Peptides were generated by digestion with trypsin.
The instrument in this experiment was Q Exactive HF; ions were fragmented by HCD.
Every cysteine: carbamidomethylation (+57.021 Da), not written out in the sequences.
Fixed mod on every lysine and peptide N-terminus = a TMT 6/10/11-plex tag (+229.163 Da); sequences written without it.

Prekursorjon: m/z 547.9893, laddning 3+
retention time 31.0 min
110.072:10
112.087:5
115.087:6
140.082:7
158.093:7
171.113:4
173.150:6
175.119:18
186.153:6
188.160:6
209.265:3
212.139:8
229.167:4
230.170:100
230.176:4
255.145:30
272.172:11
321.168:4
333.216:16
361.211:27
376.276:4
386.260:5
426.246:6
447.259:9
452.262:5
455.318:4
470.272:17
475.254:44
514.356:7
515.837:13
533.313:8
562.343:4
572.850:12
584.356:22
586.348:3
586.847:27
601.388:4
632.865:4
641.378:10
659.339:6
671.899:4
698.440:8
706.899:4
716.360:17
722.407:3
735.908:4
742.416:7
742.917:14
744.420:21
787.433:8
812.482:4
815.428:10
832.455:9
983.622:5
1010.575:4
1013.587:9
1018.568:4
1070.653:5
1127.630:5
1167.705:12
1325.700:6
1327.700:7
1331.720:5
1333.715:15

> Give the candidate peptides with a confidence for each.
  MNPSGVKPTPR [near certain, 99%]

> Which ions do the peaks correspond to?
y1 at 175.119; y2 at 272.172; y4 at 470.272; y7 at 983.622; y8 at 1070.653; y9 at 1167.705; y9(2+) at 584.356; y10(2+) at 641.378; b1 at 361.211; b2 at 475.254; b4 at 659.339; b5 at 716.360; b6 at 815.428; b7(2+) at 586.847; y1-17 at 158.093; y2-17 at 255.145; y4-18 at 452.262; y10-17(2+) at 632.865; a1 at 333.216; a2 at 447.259; a6 at 787.433; internal KP at 455.318; internal GVK at 514.356; internal SGVK at 601.388; internal PSGVK at 698.440; imm. R-17 at 112.087; cleaved tag at 230.170